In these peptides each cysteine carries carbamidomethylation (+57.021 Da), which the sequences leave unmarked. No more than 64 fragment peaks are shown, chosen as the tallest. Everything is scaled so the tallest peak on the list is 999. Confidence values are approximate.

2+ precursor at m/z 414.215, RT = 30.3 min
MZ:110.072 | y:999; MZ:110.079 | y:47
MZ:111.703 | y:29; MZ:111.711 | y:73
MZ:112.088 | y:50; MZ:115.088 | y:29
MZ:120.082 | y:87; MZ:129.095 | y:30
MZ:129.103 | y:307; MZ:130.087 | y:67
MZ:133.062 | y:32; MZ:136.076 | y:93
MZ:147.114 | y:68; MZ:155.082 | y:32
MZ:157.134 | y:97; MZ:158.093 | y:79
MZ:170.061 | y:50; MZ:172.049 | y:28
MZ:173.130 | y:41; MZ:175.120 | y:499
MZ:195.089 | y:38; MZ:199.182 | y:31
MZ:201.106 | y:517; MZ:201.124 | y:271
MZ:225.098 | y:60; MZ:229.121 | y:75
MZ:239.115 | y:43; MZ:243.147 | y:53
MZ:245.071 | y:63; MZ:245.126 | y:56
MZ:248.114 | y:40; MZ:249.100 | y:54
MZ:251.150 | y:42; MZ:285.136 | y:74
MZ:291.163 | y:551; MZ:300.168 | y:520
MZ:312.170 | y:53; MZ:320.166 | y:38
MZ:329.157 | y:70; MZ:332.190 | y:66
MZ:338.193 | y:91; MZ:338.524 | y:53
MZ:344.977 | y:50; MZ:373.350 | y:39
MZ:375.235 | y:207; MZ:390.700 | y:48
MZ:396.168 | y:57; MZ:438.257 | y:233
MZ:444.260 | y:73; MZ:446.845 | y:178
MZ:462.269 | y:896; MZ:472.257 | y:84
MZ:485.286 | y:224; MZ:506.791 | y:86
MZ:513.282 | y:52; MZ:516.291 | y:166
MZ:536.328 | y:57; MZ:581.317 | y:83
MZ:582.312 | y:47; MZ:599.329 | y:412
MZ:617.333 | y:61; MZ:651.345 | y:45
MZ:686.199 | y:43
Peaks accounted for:
H immonium 110.072
R-17 immonium 112.088
y1-17 158.093
int SL-28 173.130
y1 175.120
a1 201.106
int SL 201.124
int HS 225.098
y2-17 245.126
y5-18^2+ 291.163
y5^2+ 300.168
y3 375.235
y4-18 444.260
y4 462.269
y5-18 581.317
y5 599.329
Candidate: [Acetyl]-WHSLSR
Match probability: 0.85
Could also be: [Acetyl]-WHSISR, probability 0.05
Backbone bonds with an ion: 4 of 5; Order not shown by the fragments: L4-S5

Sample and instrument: The sample derives from Homo sapiens. Fragmented using HCD.